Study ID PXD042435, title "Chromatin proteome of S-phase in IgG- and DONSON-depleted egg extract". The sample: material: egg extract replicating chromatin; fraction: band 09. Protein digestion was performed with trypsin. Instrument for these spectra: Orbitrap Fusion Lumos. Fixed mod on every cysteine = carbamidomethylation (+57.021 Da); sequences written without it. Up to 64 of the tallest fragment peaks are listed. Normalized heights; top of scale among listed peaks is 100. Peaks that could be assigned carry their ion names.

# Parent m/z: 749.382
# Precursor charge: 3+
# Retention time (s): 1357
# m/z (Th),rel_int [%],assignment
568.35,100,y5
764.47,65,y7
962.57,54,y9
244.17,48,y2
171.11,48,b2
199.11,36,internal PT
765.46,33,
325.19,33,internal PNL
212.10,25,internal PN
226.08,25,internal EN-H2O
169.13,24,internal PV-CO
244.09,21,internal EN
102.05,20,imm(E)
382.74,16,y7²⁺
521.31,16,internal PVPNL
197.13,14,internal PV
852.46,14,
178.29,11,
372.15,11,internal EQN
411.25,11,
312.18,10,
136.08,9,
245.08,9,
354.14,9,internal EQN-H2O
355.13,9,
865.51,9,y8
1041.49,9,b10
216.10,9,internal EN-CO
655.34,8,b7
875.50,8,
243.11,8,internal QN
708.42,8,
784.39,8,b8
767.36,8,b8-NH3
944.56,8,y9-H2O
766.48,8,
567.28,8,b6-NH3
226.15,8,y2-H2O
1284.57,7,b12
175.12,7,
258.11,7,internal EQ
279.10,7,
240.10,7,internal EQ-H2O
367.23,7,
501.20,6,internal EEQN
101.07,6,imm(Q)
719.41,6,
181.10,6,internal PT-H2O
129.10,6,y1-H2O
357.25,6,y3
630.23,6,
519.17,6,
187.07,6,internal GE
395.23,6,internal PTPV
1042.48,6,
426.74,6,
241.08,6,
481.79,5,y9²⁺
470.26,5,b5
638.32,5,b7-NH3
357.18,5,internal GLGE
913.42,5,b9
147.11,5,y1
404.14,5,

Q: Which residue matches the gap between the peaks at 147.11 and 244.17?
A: Taking the difference yields 97.06, in agreement with proline (P), residue mass 97.05.

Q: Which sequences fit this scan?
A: LGLGENAEEQNEPTPVPNLPK (0.99)

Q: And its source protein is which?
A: Regulator of chromosome condensation isoform X1 (rcc1.S, A0A8J0UI60), residues 343 to 363 (other genes whose proteins hold it: 1).

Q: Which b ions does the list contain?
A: b2, b5, b7, b8, b9, b10 and b12.

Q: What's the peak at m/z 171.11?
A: The ion observed at m/z 171.11 is b2. It represents the first 2 residues (LG), charge 1+.

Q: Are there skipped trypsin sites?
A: No, none.